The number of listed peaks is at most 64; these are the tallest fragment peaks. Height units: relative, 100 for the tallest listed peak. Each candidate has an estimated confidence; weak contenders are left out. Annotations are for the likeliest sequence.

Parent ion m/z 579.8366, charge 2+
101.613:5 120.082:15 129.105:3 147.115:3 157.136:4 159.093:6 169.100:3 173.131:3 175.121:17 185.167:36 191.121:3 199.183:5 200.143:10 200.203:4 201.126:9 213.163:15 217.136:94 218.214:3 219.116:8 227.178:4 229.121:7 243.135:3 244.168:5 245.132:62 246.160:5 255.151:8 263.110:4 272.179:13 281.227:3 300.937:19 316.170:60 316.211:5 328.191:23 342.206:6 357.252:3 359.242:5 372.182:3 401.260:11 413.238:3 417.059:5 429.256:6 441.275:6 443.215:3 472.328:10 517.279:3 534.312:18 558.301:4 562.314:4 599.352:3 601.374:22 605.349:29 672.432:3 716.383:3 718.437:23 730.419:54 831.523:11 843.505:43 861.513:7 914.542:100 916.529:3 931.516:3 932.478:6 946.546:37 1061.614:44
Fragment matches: 120.08 = imm(F); 175.12 = y1; 191.12 = internal FA-28; 199.18 = internal LL-28; 217.14 = a2; 219.12 = internal FA; 227.18 = internal LL; 243.14 = internal IE; 245.13 = b2; 246.16 = y2; 316.17 = b3; 359.24 = y3; 372.18 = internal IEE; 401.26 = a4; 429.26 = b4; 472.33 = y4; 558.30 = b5; 601.37 = y5; 730.42 = y6; 843.51 = y7; 914.54 = y8; 1061.61 = y9
Rank 1: PFAIEELLAR
Assignment confidence: 99%
Alternatives: none in contention
Mods: none | Elemental formula: C54H87N13O15 | Theoretical neutral mass: 1157.6445 Da | Error: +12.2 ppm | Cleavages seen: 9 of 9 | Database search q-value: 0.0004 | Precursor neutral mass: 1157.659 Da | Stretches of unproven order: none

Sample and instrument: Conditions of this sample: material: bacterial cells; medium: meat simulation medium; time: exponential growth phase. The proteins underwent trypsin digestion. Instrument used: Q Exactive HF-X. Fragmentation used: HCD.